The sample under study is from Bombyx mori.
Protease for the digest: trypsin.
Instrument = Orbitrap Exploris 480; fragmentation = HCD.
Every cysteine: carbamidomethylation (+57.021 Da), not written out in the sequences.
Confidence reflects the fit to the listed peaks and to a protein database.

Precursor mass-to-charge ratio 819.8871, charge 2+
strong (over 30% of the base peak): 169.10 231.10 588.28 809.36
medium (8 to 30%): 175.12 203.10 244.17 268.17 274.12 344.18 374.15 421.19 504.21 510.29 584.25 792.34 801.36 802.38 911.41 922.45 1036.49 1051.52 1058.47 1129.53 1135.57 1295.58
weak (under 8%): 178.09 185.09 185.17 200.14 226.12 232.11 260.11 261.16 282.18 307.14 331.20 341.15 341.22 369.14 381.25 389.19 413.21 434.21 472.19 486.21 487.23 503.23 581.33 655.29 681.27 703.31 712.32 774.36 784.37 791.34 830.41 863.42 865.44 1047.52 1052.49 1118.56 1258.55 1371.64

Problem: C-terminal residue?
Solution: K, that is, lysine.

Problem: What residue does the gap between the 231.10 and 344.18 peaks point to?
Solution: The gap equals 113.08 and corresponds to leucine or isoleucine (L/I), which has a residue mass of 113.08.

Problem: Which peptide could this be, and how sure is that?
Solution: TEICVNLPGAYNCK
Certainty: 99%
Not ruled out: none

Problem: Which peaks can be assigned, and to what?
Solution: 203.10 [a2], 226.12 [internal-PGA], 231.10 [b2], 232.11 [internal-CV-CO], 260.11 [internal-CV], 268.17 [internal-LPG], 274.12 [internal-IC], 307.14 [y2], 344.18 [b3], 374.15 [internal-CVN], 421.19 [y3], 486.21 [b4-H2O], 503.23 [internal-PGAYN], 504.21 [b4], 584.25 [y4], 655.29 [y5], 712.32 [y6], 792.34 [y7-NH3], 809.36 [y7], 830.41 [b7], 922.45 [y8], 1036.49 [y9], 1135.57 [y10], 1295.58 [y11]

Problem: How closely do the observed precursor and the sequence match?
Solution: Expected m/z 819.8844; deviation +3.3 ppm.

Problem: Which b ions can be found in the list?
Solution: b2, b3, b4 and b7.

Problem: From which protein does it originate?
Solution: EGF-like domain-containing protein (A0A8R2R6G7), residues 403 to 416.